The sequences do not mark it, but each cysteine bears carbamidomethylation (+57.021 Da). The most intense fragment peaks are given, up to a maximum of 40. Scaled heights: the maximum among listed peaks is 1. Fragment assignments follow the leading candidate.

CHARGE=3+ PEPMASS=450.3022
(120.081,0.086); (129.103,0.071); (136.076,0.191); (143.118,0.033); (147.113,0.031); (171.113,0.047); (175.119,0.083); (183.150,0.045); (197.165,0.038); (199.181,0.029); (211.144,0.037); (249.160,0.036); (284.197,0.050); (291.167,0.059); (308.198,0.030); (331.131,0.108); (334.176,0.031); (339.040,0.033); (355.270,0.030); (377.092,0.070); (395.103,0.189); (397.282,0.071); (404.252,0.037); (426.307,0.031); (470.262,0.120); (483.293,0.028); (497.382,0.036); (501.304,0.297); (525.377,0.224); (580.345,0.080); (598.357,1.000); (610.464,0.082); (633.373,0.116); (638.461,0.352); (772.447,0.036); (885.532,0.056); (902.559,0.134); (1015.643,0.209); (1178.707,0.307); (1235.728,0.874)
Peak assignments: 147.113: y1+ +K; 291.167: y3+ +GS; 404.252: y4+ +L; 501.304: y5+ +P; 598.357: y6+ +P; 355.270: b3+ +KLL; 426.307: b4+ +A; 525.377: b5+ +V; 638.461: b6+ +L; 129.103: y1-H2O+; 483.293: y5-H2O+; 580.345: y6-H2O+; 497.382: a5+; 610.464: a6+; 143.118: internal AV-CO; 171.113: internal AV; 183.150: internal IP-CO; 211.144: internal IP; 284.197: internal LAV; 308.198: internal IPP; 397.282: internal LLAV
Leading candidate: KLLAVLIPPLGSK, almost certain, 99%
Theoretical neutral mass: 1347.8854 Da
Precursor mass error: -0.4 ppm
Matched intensity: 49%
Protein match: Protein YIPF (Tb08.26N11.770, Q581W2)
Species: Trypanosoma brucei

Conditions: Material from Trypanosoma brucei was analysed. Sample details: material: cells; time: bloodstream form. Digestion: trypsin. Acquisition instrument: Q Exactive. Charge deconvolution was applied to those fragments whose charge was readable.